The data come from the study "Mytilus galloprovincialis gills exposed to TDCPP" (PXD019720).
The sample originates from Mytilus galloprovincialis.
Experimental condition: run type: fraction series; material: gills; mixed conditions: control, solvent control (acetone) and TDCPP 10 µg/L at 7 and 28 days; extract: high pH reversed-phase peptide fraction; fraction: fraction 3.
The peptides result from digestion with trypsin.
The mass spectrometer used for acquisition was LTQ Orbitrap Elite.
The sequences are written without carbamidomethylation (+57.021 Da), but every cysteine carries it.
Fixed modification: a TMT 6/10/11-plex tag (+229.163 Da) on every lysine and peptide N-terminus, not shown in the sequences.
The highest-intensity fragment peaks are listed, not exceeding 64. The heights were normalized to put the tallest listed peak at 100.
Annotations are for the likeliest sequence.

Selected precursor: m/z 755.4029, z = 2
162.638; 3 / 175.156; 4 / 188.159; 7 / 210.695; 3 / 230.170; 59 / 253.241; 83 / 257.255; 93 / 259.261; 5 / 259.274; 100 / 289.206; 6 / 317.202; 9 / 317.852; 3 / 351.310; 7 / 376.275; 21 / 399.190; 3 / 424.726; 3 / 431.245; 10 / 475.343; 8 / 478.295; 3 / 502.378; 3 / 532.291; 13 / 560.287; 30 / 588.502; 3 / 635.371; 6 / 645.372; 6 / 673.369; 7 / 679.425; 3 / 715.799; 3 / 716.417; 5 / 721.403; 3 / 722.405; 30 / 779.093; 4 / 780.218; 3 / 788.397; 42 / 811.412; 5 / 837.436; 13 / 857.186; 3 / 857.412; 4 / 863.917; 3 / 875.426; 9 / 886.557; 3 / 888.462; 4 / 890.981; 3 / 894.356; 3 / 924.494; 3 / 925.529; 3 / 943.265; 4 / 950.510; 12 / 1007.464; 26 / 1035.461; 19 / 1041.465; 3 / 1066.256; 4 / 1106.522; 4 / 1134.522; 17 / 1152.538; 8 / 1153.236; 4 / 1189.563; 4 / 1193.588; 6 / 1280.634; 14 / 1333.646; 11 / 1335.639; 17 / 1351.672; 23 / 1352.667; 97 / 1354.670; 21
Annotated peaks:
y1	376.275
y2	475.343
y3	635.371
y4	722.405
y5	837.436
y6	950.510
y8	1193.588
b1	317.202
b2	431.245
b3	560.287
b4	673.369
b5	788.397
b6	875.426
b7	1035.461
b8	1134.522
b6-H2O	857.412
a1	289.206
a3	532.291
a4	645.372
a7	1007.464
tag ion	230.170
What it could be:
1. SNEIDSCVK, near certain, 99%
Modifications: only the fixed ones; Molecular formula: C57[13C]8H110N14[15N]2O22S; Theoretical neutral mass: 1508.7910 Da; Precursor error: +0.1 ppm; Intensity explained: 37%; Cleavages seen: 8 of 8; Source protein: Actin-related protein 2/3 complex subunit 5 (MGAL_10B032881, A0A8B6DAL8); Location: 87-95; Measured neutral mass: 1508.791 Da; Order not fixed by the main ion series: none